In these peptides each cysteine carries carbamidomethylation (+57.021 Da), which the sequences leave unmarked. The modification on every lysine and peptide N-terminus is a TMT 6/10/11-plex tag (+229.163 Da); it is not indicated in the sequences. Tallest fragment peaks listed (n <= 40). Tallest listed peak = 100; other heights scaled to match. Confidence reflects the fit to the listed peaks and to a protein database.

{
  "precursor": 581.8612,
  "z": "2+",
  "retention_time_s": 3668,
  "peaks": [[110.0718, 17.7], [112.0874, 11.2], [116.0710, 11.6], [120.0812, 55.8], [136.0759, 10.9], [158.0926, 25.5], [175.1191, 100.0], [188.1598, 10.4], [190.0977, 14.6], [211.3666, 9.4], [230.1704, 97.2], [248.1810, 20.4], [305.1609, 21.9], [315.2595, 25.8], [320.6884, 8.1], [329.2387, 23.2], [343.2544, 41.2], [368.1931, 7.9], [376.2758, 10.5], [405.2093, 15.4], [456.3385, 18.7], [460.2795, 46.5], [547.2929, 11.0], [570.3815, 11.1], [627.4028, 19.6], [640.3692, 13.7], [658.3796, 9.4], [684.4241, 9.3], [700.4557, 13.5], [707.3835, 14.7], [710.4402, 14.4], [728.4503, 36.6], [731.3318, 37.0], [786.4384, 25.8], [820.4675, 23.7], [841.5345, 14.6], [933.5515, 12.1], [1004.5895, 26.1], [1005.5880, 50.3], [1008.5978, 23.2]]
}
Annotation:
* 175.1191 = y1 +R
* 707.3835 = y6
* 820.4675 = y7 +I
* 343.2544 = b1 +L
* 456.3385 = b2 +I
* 570.3815 = b3 +N
* 627.4028 = b4 +G
* 728.4503 = b5 +T
* 841.5345 = b6 +L
* 158.0926 = y1-NH3
* 305.1609 = y2-NH3
* 710.4402 = b5-H2O
* 315.2595 = a1
* 700.4557 = a5
* 112.0874 = immonium R-NH3
* 120.0812 = immonium F
* 230.1704 = tag ion
Candidate peptides:
1. LINGTLFR (prob. 99%)
Theoretical neutral mass: 1161.7073 Da
Mass error: +0.5 ppm
Backbone bonds with an ion: 7 of 7
Protein: Geranylgeranyl reductase (Synpcc7942_0385, Q31RA2)
Position in protein: 153-160
Residues the ladder does not order: none

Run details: Material from Synechococcus elongatus PCC 7942 = FACHB-805 was analysed. Protein pellets digested with trypsin in ammonium bicarbonate/trifluoroethanol after TCEP/iodoacetamide; C18 StageTip cleanup; TMT labelling, pooled, SepPak cleanup; nanoLC C18 125 min gradient; Q Exactive HF-X, top-10 HCD. The digest was prepared with trypsin.